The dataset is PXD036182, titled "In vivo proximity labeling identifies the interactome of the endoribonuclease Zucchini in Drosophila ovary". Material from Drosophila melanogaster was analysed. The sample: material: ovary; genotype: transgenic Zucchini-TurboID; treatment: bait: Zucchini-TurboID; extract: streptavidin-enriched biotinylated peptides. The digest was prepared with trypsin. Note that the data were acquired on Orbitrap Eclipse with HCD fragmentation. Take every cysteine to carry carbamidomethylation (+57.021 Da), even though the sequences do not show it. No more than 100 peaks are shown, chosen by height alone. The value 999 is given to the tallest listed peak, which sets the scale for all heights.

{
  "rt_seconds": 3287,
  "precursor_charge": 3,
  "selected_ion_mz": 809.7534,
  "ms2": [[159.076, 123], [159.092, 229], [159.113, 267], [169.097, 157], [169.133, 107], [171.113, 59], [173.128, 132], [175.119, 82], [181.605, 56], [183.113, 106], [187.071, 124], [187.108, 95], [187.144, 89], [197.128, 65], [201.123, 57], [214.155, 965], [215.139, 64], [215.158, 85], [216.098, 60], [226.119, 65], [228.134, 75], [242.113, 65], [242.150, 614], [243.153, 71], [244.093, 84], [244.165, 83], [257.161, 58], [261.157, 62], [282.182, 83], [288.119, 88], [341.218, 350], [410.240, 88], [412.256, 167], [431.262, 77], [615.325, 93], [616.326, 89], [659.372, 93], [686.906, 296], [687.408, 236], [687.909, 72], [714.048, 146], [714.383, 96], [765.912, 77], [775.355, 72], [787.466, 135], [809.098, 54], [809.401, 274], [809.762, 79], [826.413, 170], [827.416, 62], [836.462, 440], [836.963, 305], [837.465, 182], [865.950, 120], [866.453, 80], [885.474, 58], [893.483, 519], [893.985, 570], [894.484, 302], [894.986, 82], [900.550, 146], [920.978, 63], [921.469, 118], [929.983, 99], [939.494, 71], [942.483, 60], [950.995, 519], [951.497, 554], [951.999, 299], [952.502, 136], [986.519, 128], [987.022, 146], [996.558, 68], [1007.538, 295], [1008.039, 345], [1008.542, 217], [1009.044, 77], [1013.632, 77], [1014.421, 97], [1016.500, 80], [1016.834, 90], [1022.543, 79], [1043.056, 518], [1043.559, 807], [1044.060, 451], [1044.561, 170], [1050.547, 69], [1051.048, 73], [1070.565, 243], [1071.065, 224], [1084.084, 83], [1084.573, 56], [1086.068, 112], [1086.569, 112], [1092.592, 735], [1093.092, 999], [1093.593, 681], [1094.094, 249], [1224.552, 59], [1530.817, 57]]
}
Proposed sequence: DATPALQAECEDIIIKLDGLNK (secure, 99%)
Elemental formula: C104H175N27O37S; Share of listed intensity explained: 13%; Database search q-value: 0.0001; From protein: Glycine--tRNA ligase (GlyRS, Q9VUK8); Residues: 262-283; Taxon: Drosophila melanogaster; Observed mass: 2426.238 Da; Order taken from the database: D1-A2, P4-A5, A8-E9, C10-I13, L17-D18, G19-L20, N21-K22
Fragment assignments: 261.16 (y2 +NK); 431.26 (y4 +GL); 659.37 (y6 +LD); 787.47 (y7 +K); 900.55 (y8 +I); 1013.63 (y9 +I); 1530.82 (y13); 765.91 (y13²⁺); 865.95 (y15²⁺ +AE); 929.98 (y16²⁺ +Q); 986.52 (y17²⁺ +L); 1070.57 (y19²⁺ +PA); 714.05 (y19³⁺); 187.07 (b2 +DA); 288.12 (b3 +T); 920.98 (y16-H2O²⁺); 921.47 (y16-NH3²⁺); 159.08 (a2); 714.38 (y19³⁺ iso1); 866.45 (y15²⁺ iso1); 987.02 (y17²⁺ iso1); 1071.07 (y19²⁺ iso1)